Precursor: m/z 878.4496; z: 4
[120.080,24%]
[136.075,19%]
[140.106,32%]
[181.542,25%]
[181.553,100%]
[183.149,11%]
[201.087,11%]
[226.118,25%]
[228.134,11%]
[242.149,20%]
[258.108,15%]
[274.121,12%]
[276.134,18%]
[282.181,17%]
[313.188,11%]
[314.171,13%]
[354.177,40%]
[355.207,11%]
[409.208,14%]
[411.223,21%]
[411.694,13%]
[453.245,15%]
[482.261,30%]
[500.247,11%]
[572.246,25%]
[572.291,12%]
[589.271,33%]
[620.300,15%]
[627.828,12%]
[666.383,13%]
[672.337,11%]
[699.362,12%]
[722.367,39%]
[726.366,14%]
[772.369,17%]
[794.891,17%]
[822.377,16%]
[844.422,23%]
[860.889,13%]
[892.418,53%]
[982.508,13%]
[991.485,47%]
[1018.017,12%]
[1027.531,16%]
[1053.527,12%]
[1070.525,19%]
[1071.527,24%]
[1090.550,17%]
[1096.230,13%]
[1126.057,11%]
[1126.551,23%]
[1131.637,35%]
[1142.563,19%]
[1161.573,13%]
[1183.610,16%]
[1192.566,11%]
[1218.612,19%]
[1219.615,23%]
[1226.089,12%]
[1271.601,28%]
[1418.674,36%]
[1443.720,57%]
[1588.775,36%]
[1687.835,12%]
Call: QFQNAPK(prop)EALAQC(cam)VLAEIPQQVVGYFNTYK, 40%
Measured neutral mass: 3509.769 Da
Annotation: y12 (1443.720) | y7 (892.418) | y8 (991.485) | internal PQQ (354.177) | y12(2+) (722.367) | b5 (589.271) | internal APK(prop)E (482.261) | b5-NH3 (572.246) | imm(F) (120.080) | b9 iso1 (1071.527) | y10 iso1 (1219.615) | y3 (411.223) | b9 (1070.525) | imm(Y) (136.075) | y10 (1218.612) | b2 (276.134) | y9 (1090.550) | b10 (1183.610) | internal PQQV (453.245) | internal PK(prop)EALA (666.383) | internal EAL (314.171) | b11(2+) (627.828) | internal LAQ (313.188) | b8(2+) (500.247) | y5 (672.337)

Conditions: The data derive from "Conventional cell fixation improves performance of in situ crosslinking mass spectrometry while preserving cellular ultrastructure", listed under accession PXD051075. Species listed for the study: Escherichia coli and Homo sapiens. Recorded for this sample: strain: A549; material: cells; treatment: no fixation; dose: 1 mM labeling reagent; time: 30 min labeling; medium: Ham's F-12K with 10% FBS. The peptides result from digestion with trypsin. Fragment spectra were generated by HCD and measured on Orbitrap Eclipse.